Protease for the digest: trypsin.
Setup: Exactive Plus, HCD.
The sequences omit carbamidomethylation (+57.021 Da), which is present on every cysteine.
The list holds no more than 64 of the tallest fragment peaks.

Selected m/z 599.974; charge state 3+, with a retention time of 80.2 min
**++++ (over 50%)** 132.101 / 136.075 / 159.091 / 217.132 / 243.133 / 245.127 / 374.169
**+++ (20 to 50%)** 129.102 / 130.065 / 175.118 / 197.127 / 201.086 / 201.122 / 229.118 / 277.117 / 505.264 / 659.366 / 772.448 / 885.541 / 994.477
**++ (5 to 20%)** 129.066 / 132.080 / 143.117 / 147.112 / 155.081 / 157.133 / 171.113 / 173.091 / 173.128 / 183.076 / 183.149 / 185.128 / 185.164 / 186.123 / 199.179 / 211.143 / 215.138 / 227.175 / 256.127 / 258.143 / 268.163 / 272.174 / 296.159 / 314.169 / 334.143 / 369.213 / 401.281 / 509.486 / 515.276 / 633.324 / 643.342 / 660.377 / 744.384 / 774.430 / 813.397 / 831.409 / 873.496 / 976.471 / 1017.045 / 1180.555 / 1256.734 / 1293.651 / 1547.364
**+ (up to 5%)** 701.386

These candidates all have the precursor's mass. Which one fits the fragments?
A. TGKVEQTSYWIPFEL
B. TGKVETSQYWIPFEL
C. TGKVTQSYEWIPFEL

Pick A, TGKVEQTSYWIPFEL. For the b and y ions, the match counts are 10 for A, 8 for B and 5 for C.

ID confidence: high
What each peak is: 159.09 W immonium | 243.13 y2-H2O | 132.10 y1 | 136.08 Y immonium | 374.17 internal-PFE | 994.48 b9 | 505.26 y4 | 1180.56 b10 | 1293.65 b11 | 643.34 b6 | 515.28 b5 | 813.40 b8-H2O | 744.38 b7 | 258.14 b5²⁺ | 831.41 b8 | 976.47 b9-H2O | 369.21 b4-NH3